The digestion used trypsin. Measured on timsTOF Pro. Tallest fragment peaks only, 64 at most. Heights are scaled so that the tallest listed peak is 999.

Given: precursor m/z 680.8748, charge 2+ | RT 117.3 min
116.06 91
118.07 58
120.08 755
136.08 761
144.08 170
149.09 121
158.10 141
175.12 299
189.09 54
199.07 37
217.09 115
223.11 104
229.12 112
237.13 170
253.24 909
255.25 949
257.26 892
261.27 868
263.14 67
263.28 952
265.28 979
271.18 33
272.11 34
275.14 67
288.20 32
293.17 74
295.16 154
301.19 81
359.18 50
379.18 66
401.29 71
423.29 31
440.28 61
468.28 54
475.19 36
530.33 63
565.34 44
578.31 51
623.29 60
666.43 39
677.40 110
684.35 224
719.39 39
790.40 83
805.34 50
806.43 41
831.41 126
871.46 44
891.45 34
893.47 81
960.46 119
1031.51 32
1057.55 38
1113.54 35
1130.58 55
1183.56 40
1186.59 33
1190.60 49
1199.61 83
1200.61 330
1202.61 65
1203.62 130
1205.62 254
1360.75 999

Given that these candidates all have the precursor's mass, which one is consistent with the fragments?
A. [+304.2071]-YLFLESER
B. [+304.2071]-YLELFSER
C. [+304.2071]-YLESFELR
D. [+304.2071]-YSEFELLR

D fits best. In terms of matched b and y ions, the counts are 3 for A, 3 for B, 4 for C and 11 for D.

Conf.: confident, 99%
Peaks accounted for: 175.12: y1, 288.20: y2, 401.29: y3, 530.33: y4, 677.40: y5, 806.43: y6, 893.47: y7, 468.28: b1, 684.35: b3, 831.41: b4, 960.46: b5, 158.10: y1-NH3, 271.18: y2-NH3, 440.28: a1, 1360.75: p, 120.08: imm(F), 136.08: imm(Y)